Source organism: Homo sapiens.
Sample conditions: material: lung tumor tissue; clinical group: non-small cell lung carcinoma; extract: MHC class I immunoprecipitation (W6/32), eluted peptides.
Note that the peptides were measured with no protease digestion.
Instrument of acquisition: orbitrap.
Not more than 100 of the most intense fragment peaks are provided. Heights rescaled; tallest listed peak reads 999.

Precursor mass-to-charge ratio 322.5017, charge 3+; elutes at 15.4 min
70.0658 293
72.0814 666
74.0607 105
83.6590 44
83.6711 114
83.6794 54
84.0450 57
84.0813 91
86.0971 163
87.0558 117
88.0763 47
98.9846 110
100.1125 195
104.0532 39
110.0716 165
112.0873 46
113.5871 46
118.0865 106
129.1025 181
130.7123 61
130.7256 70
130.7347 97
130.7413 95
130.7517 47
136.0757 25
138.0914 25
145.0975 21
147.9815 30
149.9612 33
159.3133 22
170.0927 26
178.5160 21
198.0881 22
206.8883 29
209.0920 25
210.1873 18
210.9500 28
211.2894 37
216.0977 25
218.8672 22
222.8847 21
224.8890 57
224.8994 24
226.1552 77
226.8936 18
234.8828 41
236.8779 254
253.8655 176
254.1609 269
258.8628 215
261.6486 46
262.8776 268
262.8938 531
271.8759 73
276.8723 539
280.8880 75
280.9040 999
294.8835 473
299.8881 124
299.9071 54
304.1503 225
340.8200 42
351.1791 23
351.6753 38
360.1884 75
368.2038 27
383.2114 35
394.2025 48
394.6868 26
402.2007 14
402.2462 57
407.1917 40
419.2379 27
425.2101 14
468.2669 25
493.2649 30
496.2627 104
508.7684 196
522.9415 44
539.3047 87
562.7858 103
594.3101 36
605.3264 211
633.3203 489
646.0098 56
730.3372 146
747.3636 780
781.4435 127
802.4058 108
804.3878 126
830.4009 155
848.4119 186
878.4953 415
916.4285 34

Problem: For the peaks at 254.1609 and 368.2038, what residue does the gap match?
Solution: Delta = 114.0429; match: asparagine (N) (residue mass 114.0429).

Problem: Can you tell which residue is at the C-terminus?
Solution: Valine, i.e. V.

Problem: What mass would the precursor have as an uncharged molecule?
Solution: It is 964.483 Da, since (m/z − 1.00728) × 3 gives that value.

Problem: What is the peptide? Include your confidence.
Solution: {"RPNQHNTV": "almost certain"}

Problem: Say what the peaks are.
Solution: 70.0658 imm(P), 72.0814 imm(V), 74.0607 imm(T), 84.0450 imm(Q-NH3), 87.0558 imm(N), 110.0716 imm(H), 112.0873 imm(R-NH3), 118.0865 y(1), 254.1609 b(2), 351.1791 b(3)-NH3, 368.2038 b(3), 468.2669 a(4), 496.2627 b(4), 605.3264 a(5), 633.3203 b(5), 730.3372 b(6)-NH3, 747.3636 b(6), 830.4009 b(7)-H2O, 848.4119 b(7)

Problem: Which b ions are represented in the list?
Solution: b2, b3, b4, b5, b6 and b7.

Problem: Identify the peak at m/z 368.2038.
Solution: Peak m/z 368.2038 -> b(3): the first 3 residues (RPN), charge 1+.